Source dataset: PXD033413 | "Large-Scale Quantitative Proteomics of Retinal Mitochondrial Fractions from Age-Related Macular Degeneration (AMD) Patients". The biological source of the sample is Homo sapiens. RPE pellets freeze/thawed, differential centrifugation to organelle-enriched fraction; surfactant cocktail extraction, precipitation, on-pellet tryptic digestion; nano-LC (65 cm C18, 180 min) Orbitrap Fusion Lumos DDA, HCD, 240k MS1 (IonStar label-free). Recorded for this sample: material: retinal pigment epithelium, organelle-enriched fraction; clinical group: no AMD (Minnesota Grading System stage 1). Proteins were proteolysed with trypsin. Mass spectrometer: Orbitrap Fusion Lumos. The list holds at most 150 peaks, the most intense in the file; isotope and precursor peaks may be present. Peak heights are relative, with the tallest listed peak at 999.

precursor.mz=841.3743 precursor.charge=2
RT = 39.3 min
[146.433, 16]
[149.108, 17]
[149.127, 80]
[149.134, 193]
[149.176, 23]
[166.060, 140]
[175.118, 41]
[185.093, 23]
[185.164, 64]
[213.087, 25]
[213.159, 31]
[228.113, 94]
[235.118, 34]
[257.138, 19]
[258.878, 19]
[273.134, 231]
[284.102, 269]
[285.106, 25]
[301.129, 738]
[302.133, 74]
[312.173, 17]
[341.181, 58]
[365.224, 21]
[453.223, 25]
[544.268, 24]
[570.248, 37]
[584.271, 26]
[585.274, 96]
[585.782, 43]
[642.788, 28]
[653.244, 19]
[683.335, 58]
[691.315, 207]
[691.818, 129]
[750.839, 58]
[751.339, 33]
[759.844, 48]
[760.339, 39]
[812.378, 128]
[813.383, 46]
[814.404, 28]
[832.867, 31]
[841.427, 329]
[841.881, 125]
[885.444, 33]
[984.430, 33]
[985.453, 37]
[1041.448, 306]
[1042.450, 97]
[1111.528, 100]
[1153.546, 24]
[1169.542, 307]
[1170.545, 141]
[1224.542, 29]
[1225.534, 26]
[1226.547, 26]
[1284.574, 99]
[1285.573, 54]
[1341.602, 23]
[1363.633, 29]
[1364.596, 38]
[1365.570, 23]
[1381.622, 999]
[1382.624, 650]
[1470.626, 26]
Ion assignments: 175.118 -> y1; 185.093 -> int(PD-CO); 213.087 -> int(PD); 235.118 -> int(HP); 273.134 -> a2; 301.129 -> b2; 302.133 -> b2 iso1; 341.181 -> int(PDK); 453.223 -> y3; 570.248 -> int(PDKGGD); 584.271 -> y4; 585.274 -> y10++; 585.782 -> y10++ iso1; 642.788 -> y11++; 683.335 -> y5; 691.315 -> y12++; 691.818 -> y12++ iso1; 750.839 -> y13-H2O++; 751.339 -> y13-H2O++ iso1; 759.844 -> y13++; 760.339 -> y13++ iso1; 812.378 -> y6; 813.383 -> y6 iso1; 832.867 -> prec-NH3++; 984.430 -> y8; 1041.448 -> y9; 1042.450 -> y9 iso1; 1169.542 -> y10; 1170.545 -> y10 iso1; 1284.574 -> y11; 1285.573 -> y11 iso1; 1364.596 -> y12-NH3; 1381.622 -> y12; 1382.624 -> y12 iso1
Proposed sequence: YHPDKGGDEVMFMR 0.99
Calculated mass: 1680.7388 Da | Cleavages seen: 11 of 13 | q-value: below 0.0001 | Protein: Translocation protein SEC63 homolog (SEC63, Q9UGP8) | Position in protein: 131-144 | Organism: Homo sapiens | Precursor neutral mass: 1680.734 Da | Stretches of unproven order: G7-D8, F12-M13